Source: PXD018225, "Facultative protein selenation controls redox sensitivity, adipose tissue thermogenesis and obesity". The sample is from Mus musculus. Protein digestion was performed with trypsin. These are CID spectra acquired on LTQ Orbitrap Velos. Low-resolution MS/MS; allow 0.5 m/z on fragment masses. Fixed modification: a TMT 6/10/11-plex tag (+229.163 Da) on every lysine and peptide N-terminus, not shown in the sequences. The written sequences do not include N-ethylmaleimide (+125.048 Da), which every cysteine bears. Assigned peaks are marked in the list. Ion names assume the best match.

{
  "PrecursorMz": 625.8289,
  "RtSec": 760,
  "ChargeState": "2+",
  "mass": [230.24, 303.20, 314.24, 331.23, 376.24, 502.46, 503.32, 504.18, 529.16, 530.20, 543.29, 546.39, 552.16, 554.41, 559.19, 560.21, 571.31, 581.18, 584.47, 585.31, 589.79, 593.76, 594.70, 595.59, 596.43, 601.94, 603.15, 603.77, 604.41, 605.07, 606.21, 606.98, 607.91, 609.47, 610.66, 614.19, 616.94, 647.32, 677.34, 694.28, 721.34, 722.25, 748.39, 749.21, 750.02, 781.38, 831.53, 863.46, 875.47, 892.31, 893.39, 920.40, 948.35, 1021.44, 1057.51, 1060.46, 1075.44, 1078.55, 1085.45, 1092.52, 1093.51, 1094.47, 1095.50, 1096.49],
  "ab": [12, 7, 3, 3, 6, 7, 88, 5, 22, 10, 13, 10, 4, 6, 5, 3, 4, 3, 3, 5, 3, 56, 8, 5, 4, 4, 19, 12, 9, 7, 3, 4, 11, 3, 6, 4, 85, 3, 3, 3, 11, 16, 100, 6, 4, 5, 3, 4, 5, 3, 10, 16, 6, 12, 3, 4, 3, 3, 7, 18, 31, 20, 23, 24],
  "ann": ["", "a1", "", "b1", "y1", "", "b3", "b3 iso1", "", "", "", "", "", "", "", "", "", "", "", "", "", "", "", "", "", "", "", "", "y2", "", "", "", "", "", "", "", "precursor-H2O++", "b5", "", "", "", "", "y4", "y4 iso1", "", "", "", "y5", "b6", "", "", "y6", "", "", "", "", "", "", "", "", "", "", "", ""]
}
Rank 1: TGDGSCK (98%)
Elemental formula: C46[13C]8H89N11[15N]2O18S
Calculated mass: 1249.6378 Da
Bonds covered: 5 of 6
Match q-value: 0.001